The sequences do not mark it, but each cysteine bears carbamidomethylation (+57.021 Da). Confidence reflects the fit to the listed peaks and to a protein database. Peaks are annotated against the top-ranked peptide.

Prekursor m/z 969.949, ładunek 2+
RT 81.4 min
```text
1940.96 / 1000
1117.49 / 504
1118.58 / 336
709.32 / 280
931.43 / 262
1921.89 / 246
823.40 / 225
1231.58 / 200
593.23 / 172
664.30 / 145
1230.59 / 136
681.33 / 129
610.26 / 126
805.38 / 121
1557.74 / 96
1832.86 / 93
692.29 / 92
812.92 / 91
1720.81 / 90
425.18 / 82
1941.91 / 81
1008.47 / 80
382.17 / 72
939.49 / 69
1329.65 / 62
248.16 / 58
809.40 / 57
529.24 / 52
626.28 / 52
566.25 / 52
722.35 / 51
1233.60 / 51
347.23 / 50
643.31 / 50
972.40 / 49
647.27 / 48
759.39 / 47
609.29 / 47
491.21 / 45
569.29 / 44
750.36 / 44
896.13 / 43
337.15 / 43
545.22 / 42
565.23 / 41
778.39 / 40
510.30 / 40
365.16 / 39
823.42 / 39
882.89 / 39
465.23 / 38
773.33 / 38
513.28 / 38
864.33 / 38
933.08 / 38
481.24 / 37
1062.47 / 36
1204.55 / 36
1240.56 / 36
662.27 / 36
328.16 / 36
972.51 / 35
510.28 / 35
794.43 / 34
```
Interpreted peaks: 248.16 y2 +TK; 347.23 y3 +V; 510.28 y4 +Y; 931.43 y7 +YEE; 1117.49 y9 +GE; 1230.59 y10 +L; 1329.65 y11 +V; 722.35 y12 2+ +N; 1557.74 y13 +N; 1720.81 y14 +Y; 382.17 b3 +AFY; 610.26 b5 +NN; 709.32 b6 +V; 1008.47 b9 +LGE; 750.36 y6-H2O; 593.23 b5-NH3; 692.29 b6-NH3; 805.38 b7-NH3; 681.33 a6; 328.16 int(NNV); 425.18 int(FYN); 1231.58 y10 M+1
Proposed peptides:
* AFYNNVLGEYEEYVTK (prob. 99%)
Mods: none | Calculated mass: 1937.9047 Da | Matched intensity: 43% | Bond coverage: 10 of 15 | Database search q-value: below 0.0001 | Precursor neutral mass: 1937.883 Da

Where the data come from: The material is from Bos taurus. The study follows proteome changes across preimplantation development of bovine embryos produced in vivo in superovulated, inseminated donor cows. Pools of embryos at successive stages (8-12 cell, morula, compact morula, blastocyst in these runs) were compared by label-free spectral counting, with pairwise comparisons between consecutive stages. Conditions of this sample: strain: Holstein (donor dams); material: pooled embryos; setting: developed in vivo; time: blastocyst. The peptides come from proteins digested with trypsin. Measurements were performed with timsTOF Pro as the instrument.